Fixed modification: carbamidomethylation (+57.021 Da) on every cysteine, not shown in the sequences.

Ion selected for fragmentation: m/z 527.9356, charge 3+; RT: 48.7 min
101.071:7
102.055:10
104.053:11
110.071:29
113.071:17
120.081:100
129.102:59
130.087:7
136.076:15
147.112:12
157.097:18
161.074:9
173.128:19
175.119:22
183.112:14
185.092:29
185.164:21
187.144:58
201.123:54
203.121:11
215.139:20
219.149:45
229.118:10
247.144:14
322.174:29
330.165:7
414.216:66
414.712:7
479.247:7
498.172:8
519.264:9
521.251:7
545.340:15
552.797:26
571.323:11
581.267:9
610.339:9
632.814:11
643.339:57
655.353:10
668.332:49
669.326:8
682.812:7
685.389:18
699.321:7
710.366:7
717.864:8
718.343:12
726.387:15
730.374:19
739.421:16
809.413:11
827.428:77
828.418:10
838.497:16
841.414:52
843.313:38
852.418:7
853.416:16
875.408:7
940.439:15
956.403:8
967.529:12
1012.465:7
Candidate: FVACHEVGHSLGLR
Estimated confidence: very high
Mods: only the fixed ones | Monoisotopic mass: 1580.7882 Da | Precursor error: -2.0 ppm | Intensity explained: 28% | Bond coverage: 9 of 13 | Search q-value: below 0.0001
Fragment assignments:
101.071:7 "?"
102.055:10 "imm. E"
104.053:11 "?"
110.071:29 "imm. H"
113.071:17 "?"
120.081:100 "imm. F"
129.102:59 "?"
130.087:7 "?"
136.076:15 "?"
147.112:12 "?"
157.097:18 "?"
161.074:9 "?"
173.128:19 "?"
175.119:22 "y1"
183.112:14 "?"
185.092:29 "?"
185.164:21 "?"
187.144:58 "?"
201.123:54 "?"
203.121:11 "?"
215.139:20 "?"
219.149:45 "a2"
229.118:10 "?"
247.144:14 "b2"
322.174:29 "?"
330.165:7 "?"
414.216:66 "?"
414.712:7 "?"
479.247:7 "?"
498.172:8 "int(ACHE)"
519.264:9 "?"
521.251:7 "?"
545.340:15 "y5"
552.797:26 "y10²⁺"
571.323:11 "?"
581.267:9 "?"
610.339:9 "?"
632.814:11 "y11²⁺"
643.339:57 "?"
655.353:10 "?"
668.332:49 "y12²⁺"
669.326:8 "?"
682.812:7 "?"
685.389:18 "?"
699.321:7 "?"
710.366:7 "?"
717.864:8 "y13²⁺"
718.343:12 "?"
726.387:15 "?"
730.374:19 "?"
739.421:16 "y7"
809.413:11 "?"
827.428:77 "?"
828.418:10 "?"
838.497:16 "y8"
841.414:52 "?"
843.313:38 "?"
852.418:7 "?"
853.416:16 "?"
875.408:7 "?"
940.439:15 "?"
956.403:8 "?"
967.529:12 "y9"
1012.465:7 "?"

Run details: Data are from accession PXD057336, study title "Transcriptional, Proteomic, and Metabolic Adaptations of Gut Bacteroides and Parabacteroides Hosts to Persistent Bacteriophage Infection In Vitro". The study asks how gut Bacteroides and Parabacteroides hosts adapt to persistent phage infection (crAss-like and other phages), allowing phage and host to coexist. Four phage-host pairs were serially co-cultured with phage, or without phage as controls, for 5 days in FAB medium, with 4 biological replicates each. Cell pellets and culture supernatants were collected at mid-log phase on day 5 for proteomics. Digestion protease: trypsin. Fragmentation by HCD; spectra measured on Orbitrap Exploris 480.